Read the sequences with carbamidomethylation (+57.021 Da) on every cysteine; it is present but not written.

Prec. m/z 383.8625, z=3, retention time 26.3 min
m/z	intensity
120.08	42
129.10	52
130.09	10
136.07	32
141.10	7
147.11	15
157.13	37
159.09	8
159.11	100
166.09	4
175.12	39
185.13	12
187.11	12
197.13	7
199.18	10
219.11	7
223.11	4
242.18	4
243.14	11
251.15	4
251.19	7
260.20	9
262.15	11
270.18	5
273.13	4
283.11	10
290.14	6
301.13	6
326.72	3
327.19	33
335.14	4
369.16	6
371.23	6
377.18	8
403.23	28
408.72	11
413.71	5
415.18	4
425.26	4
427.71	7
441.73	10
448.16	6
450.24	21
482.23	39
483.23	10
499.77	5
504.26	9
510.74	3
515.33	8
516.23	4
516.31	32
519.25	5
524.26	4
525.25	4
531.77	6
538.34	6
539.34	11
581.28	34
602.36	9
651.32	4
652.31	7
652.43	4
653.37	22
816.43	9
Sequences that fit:
1. SVM(+15.99)YHILDR | high
Chemical formula: C50H80N14O15S; Source protein: Ubiquitin carboxyl-terminal hydrolase 47 (CELE_T05H10.1, Q22240); Species: Caenorhabditis elegans
Identified fragments:
- 159.11: a2
- 482.23: y7^2
- 175.12: y1
- 327.19: y5^2
- 516.31: y4
- 136.07: Y immonium
- 403.23: y3
- 653.37: y5
- 450.24: y7-64^2
- 187.11: b2
- 408.72: y6^2
- 816.43: y6
- 448.16: int M(+15.99)YH
- 290.14: y2
- 301.13: int YH
- 531.77: y8^2
- 499.77: y8-64^2
- 251.15: int HI

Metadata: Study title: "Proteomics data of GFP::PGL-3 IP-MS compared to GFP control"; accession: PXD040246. Sample species: Caenorhabditis elegans. Sample conditions: material: embryos; treatment: heat stress (26 °C); extract: GFP-Trap immunoprecipitation. The sample was digested using trypsin. Measured on Orbitrap Exploris 480 (HCD).